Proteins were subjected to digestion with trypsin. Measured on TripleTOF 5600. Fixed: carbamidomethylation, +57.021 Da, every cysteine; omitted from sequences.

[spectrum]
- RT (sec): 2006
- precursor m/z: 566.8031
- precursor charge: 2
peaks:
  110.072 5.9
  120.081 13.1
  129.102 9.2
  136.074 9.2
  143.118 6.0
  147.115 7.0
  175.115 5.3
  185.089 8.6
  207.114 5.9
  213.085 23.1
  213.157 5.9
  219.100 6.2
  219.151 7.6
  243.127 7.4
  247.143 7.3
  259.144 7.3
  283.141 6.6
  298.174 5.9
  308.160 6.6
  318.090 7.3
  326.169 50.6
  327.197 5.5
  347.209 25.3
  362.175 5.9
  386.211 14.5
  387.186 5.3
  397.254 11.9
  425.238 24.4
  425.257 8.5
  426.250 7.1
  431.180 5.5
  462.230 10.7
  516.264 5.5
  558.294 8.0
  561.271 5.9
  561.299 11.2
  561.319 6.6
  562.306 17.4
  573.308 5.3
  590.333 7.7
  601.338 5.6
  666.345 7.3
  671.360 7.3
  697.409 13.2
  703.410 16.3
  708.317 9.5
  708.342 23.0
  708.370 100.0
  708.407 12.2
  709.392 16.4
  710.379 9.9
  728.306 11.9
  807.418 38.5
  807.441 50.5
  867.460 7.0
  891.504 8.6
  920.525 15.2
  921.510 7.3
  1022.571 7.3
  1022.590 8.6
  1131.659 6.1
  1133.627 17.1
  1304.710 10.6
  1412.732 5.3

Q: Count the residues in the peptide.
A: Length: 10 residues.

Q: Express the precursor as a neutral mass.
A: Take the m/z, subtract 1.00728, multiply what remains by 2, and you get 1131.592 Da.

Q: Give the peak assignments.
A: 120.081 [imm. F], 185.089 [a2+], 213.085 [b2+], 219.151 [VF-CO internal], 247.143 [VF internal], 259.144 [y2-NH3+], 298.174 [a3+], 308.160 [b3-H2O+], 326.169 [b3+], 347.209 [y3+], 387.186 [VDAT internal], 425.238 [b4+], 462.230 [y4+], 558.294 [prec-NH3++], 561.299 [y5+], 708.370 [y6+], 807.441 [y7+], 920.525 [y8+]

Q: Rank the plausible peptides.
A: DPLVFVDATR
Certainty: very strong, 99%

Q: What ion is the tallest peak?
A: At m/z 708.370 the ion is y6+, which denotes the last 6 residues (FVDATR), charge 1+.

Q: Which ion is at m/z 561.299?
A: The identity of the m/z 561.299 peak is y5+: the last 5 residues (VDATR), charge 1+.